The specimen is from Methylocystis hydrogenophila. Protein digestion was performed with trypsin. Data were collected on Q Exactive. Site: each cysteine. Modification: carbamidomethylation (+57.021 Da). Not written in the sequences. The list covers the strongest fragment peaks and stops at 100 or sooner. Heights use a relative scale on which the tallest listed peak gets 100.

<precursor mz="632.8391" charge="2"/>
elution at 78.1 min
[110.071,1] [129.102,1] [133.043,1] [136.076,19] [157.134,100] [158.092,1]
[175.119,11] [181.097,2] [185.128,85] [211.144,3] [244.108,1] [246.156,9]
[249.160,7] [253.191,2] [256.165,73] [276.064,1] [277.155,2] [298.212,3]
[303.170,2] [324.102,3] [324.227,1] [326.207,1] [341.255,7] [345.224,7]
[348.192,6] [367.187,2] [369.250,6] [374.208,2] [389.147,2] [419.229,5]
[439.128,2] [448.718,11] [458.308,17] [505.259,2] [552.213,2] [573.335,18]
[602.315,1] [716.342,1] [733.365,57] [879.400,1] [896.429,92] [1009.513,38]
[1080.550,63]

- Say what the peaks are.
  y1 +R (175.119); y2 +A (246.156); y3 +V (345.224); y4 +L (458.308); y5 +D (573.335); y6 +C (733.365); y6++ (367.187); y7 +Y (896.429); y7++ (448.718); y8 +L (1009.513); y8++ (505.259); y9 +A (1080.550); b2 +AI (185.128); b3 +A (256.165); b4 +L (369.250); y1-NH3 (158.092); y6-NH3 (716.342); y7-NH3 (879.400); a2 (157.134); a4 (341.255); int. LY-CO (249.160); int. CD (276.064); int. LY (277.155); int. IAL (298.212); int. YC (324.102); int. ALY (348.192); int. CDL (389.147); int. YCD (439.128); int. LYCD (552.213); immonium C(cam) (133.043); immonium Y (136.076)

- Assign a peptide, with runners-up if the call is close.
  AIALYCDLVAR, almost certain, 99%